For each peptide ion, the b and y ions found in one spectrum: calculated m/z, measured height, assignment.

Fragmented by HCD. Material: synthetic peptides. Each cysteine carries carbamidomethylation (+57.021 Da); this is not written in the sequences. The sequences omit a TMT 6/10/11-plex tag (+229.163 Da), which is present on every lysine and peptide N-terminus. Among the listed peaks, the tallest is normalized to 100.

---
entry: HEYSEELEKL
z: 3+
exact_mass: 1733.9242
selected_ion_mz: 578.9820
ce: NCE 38
mz_array: [618.402, 489.360, 496.272, 659.335, 367.229, 502.730, 731.486, 1004.452, 438.208, 373.687, 875.410, 746.367, 330.171, 860.529, 248.639, 132.102, 989.572, 184.118]
intensity_array: [100, 95, 84, 45, 42, 41, 41, 39, 37, 34, 32, 27, 25, 16, 13, 11, 5, 2]
ann: ["y3", "y2", "b2", "b3", "b1", "b6²⁺", "y4", "b6", "b5²⁺", "b4²⁺", "b5", "b4", "b3²⁺", "y5", "b2²⁺", "y1", "y6", "b1²⁺"]

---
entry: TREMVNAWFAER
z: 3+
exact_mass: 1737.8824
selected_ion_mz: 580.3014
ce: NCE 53
mz_array: [175.119, 480.760, 244.163, 308.684, 522.267, 331.218, 375.199, 374.205, 960.513, 304.162, 423.739, 516.279, 708.346, 846.471, 487.319, 616.362, 779.383, 747.402, 893.426, 1031.551, 609.319, 992.495]
intensity_array: [100, 44, 28, 22, 21, 17, 16, 12, 11, 9, 7, 6, 6, 6, 5, 4, 4, 3, 2, 2, 1, 1]
ann: ["y1", "b6²⁺", "b2²⁺", "b3²⁺", "y4", "b1", "y3", "b4²⁺", "b6", "y2", "b5²⁺", "b7²⁺", "y5", "b5", "b2", "b3", "y6", "b4", "y7", "b7", "b8²⁺", "y8"]

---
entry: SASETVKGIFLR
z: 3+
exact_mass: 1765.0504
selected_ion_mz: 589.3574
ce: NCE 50
mz_array: [175.119, 604.314, 705.362, 317.202, 475.271, 388.239, 581.348, 609.858, 804.430, 288.203, 435.271, 548.355, 962.635, 666.400, 1162.751]
intensity_array: [100, 51, 47, 36, 32, 29, 21, 20, 16, 10, 9, 4, 3, 2, 2]
ann: ["y1", "b4", "b5", "b1", "b3", "b2", "b7²⁺", "b8²⁺", "b6", "y2", "y3", "y4", "y6", "b9²⁺", "y8"]